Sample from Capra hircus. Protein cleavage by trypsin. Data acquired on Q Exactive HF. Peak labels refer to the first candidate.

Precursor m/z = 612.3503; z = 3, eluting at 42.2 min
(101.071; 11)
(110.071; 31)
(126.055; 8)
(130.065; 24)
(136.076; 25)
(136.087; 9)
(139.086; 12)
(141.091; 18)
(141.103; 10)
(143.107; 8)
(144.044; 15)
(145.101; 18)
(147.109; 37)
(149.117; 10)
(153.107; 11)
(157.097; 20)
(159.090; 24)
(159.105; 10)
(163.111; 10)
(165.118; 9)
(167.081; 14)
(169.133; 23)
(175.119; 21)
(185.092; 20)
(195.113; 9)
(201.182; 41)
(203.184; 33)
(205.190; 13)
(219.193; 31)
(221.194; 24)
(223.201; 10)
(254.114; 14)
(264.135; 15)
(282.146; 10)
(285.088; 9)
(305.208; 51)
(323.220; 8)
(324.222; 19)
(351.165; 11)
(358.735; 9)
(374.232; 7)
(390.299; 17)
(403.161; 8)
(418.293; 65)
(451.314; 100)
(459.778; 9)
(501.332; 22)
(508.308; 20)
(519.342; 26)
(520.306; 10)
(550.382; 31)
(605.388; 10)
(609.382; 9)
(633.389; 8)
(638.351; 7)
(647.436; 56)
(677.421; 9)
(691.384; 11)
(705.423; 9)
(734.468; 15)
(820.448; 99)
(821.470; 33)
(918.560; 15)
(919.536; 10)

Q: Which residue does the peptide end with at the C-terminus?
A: That is lysine (K).

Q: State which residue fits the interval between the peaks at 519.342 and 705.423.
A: Difference 186.081, in line with tryptophan (W) (residue mass 186.079).

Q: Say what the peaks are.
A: 451.314 y1; 550.382 y2; 647.436 y3; 324.222 y3++; 734.468 y4; 918.560 y6; 459.778 y6++; 508.308 y7++; 418.293 b1; 519.342 b2; 705.423 b3; 820.448 b4; 358.735 y4-H2O++; 501.332 b2-H2O; 390.299 a1; 677.421 a3; 157.097 internal PS-CO; 167.081 internal PS-H2O; 185.092 internal PS; 195.113 internal PP; 264.135 internal PPS-H2O; 282.146 internal PPS; 403.161 internal TWD; 159.090 immonium W

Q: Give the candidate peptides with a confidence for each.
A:
1. (+304.21)-ITWDPPSSPVK(+304.21), probability 0.99

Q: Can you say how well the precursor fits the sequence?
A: The computed m/z is 612.3556; the error is therefore -8.7 ppm.

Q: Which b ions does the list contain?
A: b1, b2, b3 and b4.

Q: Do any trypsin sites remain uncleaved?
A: None.